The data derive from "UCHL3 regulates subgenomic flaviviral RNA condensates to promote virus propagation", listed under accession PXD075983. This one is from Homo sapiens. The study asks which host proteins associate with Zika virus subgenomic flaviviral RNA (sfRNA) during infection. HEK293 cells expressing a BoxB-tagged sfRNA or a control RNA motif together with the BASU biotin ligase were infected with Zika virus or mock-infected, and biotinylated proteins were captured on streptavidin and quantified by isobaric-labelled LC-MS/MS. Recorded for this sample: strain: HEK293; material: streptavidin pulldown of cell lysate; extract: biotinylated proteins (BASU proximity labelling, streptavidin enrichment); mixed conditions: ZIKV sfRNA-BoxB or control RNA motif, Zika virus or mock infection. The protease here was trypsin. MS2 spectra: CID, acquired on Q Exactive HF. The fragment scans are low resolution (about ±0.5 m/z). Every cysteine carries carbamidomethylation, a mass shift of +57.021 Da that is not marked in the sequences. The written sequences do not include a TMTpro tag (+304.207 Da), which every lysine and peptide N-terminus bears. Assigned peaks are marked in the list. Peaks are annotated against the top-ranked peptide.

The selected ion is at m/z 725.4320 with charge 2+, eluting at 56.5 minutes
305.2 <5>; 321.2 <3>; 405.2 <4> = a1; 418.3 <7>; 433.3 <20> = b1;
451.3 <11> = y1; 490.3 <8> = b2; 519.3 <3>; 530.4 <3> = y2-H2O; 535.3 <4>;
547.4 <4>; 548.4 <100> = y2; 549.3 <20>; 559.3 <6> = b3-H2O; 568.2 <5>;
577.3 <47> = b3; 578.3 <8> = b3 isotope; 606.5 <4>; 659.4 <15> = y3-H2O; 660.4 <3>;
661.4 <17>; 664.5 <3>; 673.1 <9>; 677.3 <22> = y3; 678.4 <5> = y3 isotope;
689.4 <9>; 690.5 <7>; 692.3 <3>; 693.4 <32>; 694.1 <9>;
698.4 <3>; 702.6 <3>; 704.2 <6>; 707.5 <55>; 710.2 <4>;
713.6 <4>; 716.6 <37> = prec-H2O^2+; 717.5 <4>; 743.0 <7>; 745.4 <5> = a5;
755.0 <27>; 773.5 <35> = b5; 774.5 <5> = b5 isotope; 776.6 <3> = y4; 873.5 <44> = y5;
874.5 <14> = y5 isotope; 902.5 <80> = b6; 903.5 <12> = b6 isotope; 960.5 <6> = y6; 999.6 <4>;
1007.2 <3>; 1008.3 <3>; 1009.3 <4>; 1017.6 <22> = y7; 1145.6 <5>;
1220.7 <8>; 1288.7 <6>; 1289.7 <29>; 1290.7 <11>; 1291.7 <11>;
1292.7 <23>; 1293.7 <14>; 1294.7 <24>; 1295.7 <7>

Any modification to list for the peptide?
Modifications to report: none.

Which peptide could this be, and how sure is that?
QGSPVEPK, 99%